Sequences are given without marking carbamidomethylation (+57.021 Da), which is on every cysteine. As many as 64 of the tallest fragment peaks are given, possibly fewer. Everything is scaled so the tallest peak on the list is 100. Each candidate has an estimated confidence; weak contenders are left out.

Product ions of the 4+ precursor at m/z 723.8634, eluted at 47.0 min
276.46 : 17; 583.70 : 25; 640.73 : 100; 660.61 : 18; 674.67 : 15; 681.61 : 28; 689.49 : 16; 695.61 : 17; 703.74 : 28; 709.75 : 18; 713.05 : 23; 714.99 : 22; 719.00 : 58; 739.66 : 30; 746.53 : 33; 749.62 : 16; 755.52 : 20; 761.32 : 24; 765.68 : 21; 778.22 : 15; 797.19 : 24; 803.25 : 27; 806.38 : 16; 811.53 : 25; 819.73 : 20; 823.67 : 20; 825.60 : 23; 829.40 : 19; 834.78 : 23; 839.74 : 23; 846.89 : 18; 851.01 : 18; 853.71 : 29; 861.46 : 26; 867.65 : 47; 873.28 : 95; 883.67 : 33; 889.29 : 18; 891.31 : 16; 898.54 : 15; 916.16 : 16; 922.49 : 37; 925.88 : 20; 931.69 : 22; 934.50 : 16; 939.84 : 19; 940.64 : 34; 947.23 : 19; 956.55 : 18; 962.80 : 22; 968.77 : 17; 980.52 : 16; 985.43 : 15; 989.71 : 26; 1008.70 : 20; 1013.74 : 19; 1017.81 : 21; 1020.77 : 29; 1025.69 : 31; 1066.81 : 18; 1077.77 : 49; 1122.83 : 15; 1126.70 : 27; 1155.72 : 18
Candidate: KFPLCDGSHTKHNDETGDNVGPLIIK
ID confidence: 99%
Also possible: none in contention
Mods: only the fixed ones | Error: +0.3 ppm | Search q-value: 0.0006 | From protein: CDGSH iron-sulfur domain-containing protein 1 (CISD1, A0A6J0SYN8) | Protein's organism: Pogona vitticeps | Neutral mass: 2891.424 Da
Matched peaks: 640.73 is y6, 873.28 is y24+++, 719.00 is b19+++, 1077.77 is b19++, 922.49 is y25+++, 1025.69 is y10, 739.66 is y7, 853.71 is y8, 1020.77 is b18++, 1126.70 is y11, 811.53 is y15++, 583.70 is y5, 1008.70 is y10-NH3, 819.73 is b14++, 1066.81 is y20++, 1155.72 is b21++, 276.46 is b2, 968.77 is y9, 934.50 is b16++

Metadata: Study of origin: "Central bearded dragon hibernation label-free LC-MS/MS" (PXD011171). Species of origin: Pogona vitticeps. Digest: trypsin. Data were collected on Orbitrap Fusion Lumos. MS2 resolution: low (0.5 m/z tolerance).